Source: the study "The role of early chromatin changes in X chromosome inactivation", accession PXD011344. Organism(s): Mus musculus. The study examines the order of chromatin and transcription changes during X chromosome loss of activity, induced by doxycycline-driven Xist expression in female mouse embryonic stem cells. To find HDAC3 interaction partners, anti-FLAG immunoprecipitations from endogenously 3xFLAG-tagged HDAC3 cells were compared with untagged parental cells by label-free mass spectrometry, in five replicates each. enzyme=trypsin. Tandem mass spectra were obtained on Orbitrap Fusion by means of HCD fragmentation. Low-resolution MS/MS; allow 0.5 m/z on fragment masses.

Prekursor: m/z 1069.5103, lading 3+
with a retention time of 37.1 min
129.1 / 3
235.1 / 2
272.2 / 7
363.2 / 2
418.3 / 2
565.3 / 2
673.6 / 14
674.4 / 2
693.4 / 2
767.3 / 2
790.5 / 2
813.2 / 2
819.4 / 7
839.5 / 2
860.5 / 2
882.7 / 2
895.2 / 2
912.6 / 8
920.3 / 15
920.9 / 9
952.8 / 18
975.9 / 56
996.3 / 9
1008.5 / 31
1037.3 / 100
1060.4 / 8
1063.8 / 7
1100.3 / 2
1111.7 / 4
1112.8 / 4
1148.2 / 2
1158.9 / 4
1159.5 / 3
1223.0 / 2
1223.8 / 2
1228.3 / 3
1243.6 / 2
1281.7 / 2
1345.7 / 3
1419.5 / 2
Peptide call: LAPS(ph)PSEEPRQASGSSAEPHQAPLLSTEPR
Probability: 60%
Next best: LAPSPS(ph)EEPRQASGSSAEPHQAPLLSTEPR [25%]
Labelled peaks (best match): 1037.3 p-H3PO4(3+); 975.9 y27(3+) or y28-H3PO4(3+); 1008.5 y28(3+); 920.3 y26(3+); 673.6 y12(2+); 912.6 y8; 272.2 y2; 1112.8 b21(2+); 1158.9 y22(2+); 1111.7 y10; 1345.7 y12; 860.5 y16(2+); 882.7 b18-H3PO4(2+)